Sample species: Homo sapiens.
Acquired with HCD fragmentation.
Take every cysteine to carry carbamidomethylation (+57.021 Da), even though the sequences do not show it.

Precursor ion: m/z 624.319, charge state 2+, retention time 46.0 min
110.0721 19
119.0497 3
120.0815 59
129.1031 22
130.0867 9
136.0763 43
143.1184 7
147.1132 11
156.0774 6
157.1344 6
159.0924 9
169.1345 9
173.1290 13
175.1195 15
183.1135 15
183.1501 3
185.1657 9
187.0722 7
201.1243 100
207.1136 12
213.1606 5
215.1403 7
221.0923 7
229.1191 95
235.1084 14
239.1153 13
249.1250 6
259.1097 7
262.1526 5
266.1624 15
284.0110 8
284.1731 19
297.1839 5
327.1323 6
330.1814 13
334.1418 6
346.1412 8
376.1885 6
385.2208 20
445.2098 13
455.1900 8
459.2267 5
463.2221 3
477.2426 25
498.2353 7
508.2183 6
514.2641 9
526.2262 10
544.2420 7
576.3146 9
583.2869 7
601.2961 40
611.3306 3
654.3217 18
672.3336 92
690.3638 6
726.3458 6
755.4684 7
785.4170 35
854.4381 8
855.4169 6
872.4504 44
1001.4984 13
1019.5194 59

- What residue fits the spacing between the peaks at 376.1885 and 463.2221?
  The difference is 87.0336, which corresponds to serine (S), residue mass 87.0320.

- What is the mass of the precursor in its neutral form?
  With 1.00728 as the proton mass, (m/z − 1.00728) × 2 = 1246.623 Da.

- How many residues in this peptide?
  11 residues.

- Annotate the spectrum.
  201.1243 is a2 | 229.1191 is b2 | 672.3336 is y6 | 1019.5194 is y9 | 120.0815 is immonium F | 872.4504 is y8 | 601.2961 is y5 | 785.4170 is y7 | 129.1031 is y1-H2O | 385.2208 is y3 | 110.0721 is immonium H | 284.1731 is y2 | 654.3217 is y6-H2O | 266.1624 is y2-H2O | 235.1084 is int. FS | 239.1153 is int. TH | 445.2098 is b4-H2O | 207.1136 is int. FS-CO | 147.1132 is y1 | 514.2641 is y4 | 130.0867 is y1-NH3 | 854.4381 is y8-H2O | 455.1900 is int. SETH | 583.2869 is y5-H2O | 376.1885 is b3 | 855.4169 is y8-NH3 | 463.2221 is b4

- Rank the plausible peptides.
  VEFSIASETHK
Probability: 99%
Also possible: none

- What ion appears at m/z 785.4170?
  The ion observed at m/z 785.4170 is y7. It represents the last 7 residues (IASETHK), charge 1+.

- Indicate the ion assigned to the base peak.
  The annotation at m/z 201.1243 is a2, which stands for the first 2 residues (VE), charge 1+, minus CO.